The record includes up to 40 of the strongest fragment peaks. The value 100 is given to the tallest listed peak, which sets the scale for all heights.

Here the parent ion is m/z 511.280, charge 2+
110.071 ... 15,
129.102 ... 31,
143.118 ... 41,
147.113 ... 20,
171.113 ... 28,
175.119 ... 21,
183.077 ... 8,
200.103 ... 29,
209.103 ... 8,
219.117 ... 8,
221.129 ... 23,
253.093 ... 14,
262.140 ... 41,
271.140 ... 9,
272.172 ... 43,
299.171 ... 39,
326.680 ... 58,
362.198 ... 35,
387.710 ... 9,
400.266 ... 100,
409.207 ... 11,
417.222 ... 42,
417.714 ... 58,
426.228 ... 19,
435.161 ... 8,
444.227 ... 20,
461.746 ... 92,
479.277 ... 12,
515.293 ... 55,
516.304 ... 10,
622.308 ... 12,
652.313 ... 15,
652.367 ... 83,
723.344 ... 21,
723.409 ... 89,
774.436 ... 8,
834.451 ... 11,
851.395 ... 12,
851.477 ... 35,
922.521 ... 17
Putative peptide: VAQAHDKPR
Reliability: 99%
Calculated mass: 1020.5465 Da; Bonds covered: 8 of 8; Protein: Heat shock protein 75 kDa, mitochondrial (TRAP1, Q12931); Organism: Homo sapiens; Neutral mass: 1020.545 Da
Fragment assignments:
110.071 ... 15 "imm H",
129.102 ... 31 "?",
143.118 ... 41 "a2+",
147.113 ... 20 "?",
171.113 ... 28 "b2+",
175.119 ... 21 "y1+",
183.077 ... 8 "?",
200.103 ... 29 "internal AQ",
209.103 ... 8 "internal AH",
219.117 ... 8 "?",
221.129 ... 23 "?",
253.093 ... 14 "internal HD",
262.140 ... 41 "?",
271.140 ... 9 "internal AQA",
272.172 ... 43 "y2+",
299.171 ... 39 "b3+",
326.680 ... 58 "y5++",
362.198 ... 35 "y6++",
387.710 ... 9 "?",
400.266 ... 100 "y3+",
409.207 ... 11 "?",
417.222 ... 42 "y7-H2O++",
417.714 ... 58 "y7-NH3++",
426.228 ... 19 "y7++",
435.161 ... 8 "?",
444.227 ... 20 "?",
461.746 ... 92 "y8++",
479.277 ... 12 "?",
515.293 ... 55 "y4+",
516.304 ... 10 "?",
622.308 ... 12 "?",
652.313 ... 15 "?",
652.367 ... 83 "?",
723.344 ... 21 "?",
723.409 ... 89 "?",
774.436 ... 8 "?",
834.451 ... 11 "?",
851.395 ... 12 "?",
851.477 ... 35 "?",
922.521 ... 17 "?"

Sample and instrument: The material is from Homo sapiens. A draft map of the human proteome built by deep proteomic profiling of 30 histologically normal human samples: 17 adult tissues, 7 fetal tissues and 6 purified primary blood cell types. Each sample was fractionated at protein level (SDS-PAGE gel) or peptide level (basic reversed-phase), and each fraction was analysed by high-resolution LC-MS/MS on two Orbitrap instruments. The data were collected using HCD fragmentation.